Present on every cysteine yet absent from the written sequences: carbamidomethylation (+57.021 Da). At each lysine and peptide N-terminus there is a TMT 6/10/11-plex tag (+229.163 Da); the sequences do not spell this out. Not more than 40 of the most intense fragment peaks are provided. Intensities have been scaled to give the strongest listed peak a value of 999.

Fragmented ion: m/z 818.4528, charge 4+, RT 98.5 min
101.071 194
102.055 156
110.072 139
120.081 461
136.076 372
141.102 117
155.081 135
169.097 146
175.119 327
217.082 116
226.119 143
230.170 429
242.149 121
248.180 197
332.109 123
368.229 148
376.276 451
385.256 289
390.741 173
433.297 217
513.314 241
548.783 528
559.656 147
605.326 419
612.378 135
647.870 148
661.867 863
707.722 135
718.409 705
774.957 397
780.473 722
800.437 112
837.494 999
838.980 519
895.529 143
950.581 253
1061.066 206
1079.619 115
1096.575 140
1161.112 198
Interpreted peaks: 175.119 y1, 385.256 y3, 513.314 y4, 612.378 y5, 780.473 y7, 390.741 y7^2, 837.494 y8, 950.581 y9, 1079.619 y10, 548.783 b7^2, 605.326 b8^2, 661.867 b9^2, 718.409 b10^2, 774.957 b11^2, 838.980 b12^2, 559.656 b12^3, 895.529 b13^2, 1061.066 b16^2, 707.722 b16^3, 1161.112 b18^2, 368.229 y3-NH3, 242.149 b2-H2O^2, 141.102 PA-CO internal, 155.081 GP internal, 169.097 PA internal, 217.082 DT internal, 226.119 QP internal, 332.109 SED internal, 101.071 immonium Q, 102.055 immonium E, 110.072 immonium H, 230.170 tag ion
Call: RDTIEHDLLLLQLSEDAELGPAVQPLR
Match confidence: 99%
Formula: C141[13C]4H241N38[15N]O46
Monoisotopic mass: 3269.7822 Da
Mass error: -0.0 ppm
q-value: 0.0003
Observed mass: 3269.782 Da

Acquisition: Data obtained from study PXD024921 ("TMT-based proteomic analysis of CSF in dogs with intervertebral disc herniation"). The sample originates from Canis lupus familiaris. The study profiles cerebrospinal fluid proteins in dogs with intervertebral disc herniation and in healthy control dogs, to find disease-related proteins and pathways. Nine affected and six healthy dogs were labelled with TMT 10-plex across two multiplexed experiments, each including a pooled internal standard. Metabolomics was done separately. Sample conditions: material: cerebrospinal fluid; multiplexed groups: intervertebral disc herniation and healthy control, with pooled internal standard. Proteolysis: trypsin. Note that the instrument was Q Exactive Plus.